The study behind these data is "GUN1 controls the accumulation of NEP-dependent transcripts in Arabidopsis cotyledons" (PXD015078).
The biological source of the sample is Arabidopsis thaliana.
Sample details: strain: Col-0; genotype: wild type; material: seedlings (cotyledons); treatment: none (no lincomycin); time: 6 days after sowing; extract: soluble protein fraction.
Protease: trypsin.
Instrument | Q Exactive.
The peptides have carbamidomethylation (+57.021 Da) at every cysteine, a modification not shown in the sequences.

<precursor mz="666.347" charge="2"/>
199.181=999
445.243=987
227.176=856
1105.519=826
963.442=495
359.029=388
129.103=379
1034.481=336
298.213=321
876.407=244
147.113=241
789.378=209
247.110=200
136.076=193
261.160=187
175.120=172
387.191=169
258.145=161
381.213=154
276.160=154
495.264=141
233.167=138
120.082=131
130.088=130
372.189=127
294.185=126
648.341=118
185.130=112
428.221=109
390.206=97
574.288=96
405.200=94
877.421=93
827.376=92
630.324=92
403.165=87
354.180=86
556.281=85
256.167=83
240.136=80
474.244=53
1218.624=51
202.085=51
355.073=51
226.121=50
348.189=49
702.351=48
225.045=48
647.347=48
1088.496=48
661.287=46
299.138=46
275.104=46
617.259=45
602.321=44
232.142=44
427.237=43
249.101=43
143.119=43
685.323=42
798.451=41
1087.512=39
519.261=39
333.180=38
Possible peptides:
1. ILAASSSQEPSNK | 99%
PTMs: none
Calculated mass: 1330.6729 Da
Explained intensity: 65%
Bonds covered: 12 of 12
Residues whose order the peaks leave open: none
Peak identities:
199.181=999 [a2]
445.243=987 [y4]
227.176=856 [b2]
1105.519=826 [y11]
963.442=495 [y9]
359.029=388 [n/a]
129.103=379 [y1-H2O]
1034.481=336 [y10]
298.213=321 [b3]
876.407=244 [y8]
147.113=241 [y1]
789.378=209 [y7]
247.110=200 [n/a]
136.076=193 [n/a]
261.160=187 [y2]
175.120=172 [n/a]
387.191=169 [n/a]
258.145=161 [n/a]
381.213=154 [n/a]
276.160=154 [n/a]
495.264=141 [n/a]
233.167=138 [n/a]
120.082=131 [n/a]
130.088=130 [y1-NH3]
372.189=127 [n/a]
294.185=126 [n/a]
648.341=118 [n/a]
185.130=112 [LA internal]
428.221=109 [y4-NH3]
390.206=97 [n/a]
574.288=96 [y5]
405.200=94 [n/a]
877.421=93 [n/a]
827.376=92 [n/a]
630.324=92 [n/a]
403.165=87 [n/a]
354.180=86 [n/a]
556.281=85 [y5-H2O]
256.167=83 [LAA internal]
240.136=80 [n/a]
474.244=53 [n/a]
1218.624=51 [y12]
202.085=51 [SN internal]
355.073=51 [n/a]
226.121=50 [n/a]
348.189=49 [y3]
702.351=48 [y6]
225.045=48 [n/a]
647.347=48 [n/a]
1088.496=48 [y11-NH3]
661.287=46 [n/a]
299.138=46 [PSN internal]
275.104=46 [n/a]
617.259=45 [n/a]
602.321=44 [n/a]
232.142=44 [n/a]
427.237=43 [y4-H2O]
249.101=43 [n/a]
143.119=43 [n/a]
685.323=42 [y6-NH3]
798.451=41 [n/a]
1087.512=39 [y11-H2O]
519.261=39 [n/a]
333.180=38 [n/a]